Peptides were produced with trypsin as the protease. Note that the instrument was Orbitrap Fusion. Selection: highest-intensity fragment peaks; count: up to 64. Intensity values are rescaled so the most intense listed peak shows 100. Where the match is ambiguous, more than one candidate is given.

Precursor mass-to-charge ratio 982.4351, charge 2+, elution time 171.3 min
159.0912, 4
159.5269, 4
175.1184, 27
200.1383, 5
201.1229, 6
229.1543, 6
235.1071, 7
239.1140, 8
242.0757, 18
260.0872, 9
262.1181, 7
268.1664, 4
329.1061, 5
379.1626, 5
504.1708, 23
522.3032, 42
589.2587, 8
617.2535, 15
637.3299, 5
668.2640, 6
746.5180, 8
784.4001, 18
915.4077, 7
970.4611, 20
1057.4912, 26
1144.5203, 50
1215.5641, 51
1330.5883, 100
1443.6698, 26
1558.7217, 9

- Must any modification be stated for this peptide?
  No reportable modification.

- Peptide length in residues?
  The peptide has 18 residues.

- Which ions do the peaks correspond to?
  175.1184 [y1], 522.3032 [y4], 637.3299 [y5], 784.4001 [y6], 970.4611 [y8], 1057.4912 [y9], 1144.5203 [y10], 1215.5641 [y11], 1330.5883 [y12], 1443.6698 [y13], 260.0872 [b3], 242.0757 [b3-H2O], 504.1708 [b5-NH3], 617.2535 [b6-NH3], 235.1071 [int. SF], 262.1181 [int. FN]

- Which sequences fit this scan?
  #1 GSDFNIDASSGEFDSFLR: 99%

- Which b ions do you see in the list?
  b3.

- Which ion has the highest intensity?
  Identity of m/z 1330.5883: y12 - the last 12 residues (DASSGEFDSFLR), charge 1+.

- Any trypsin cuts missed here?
  None present.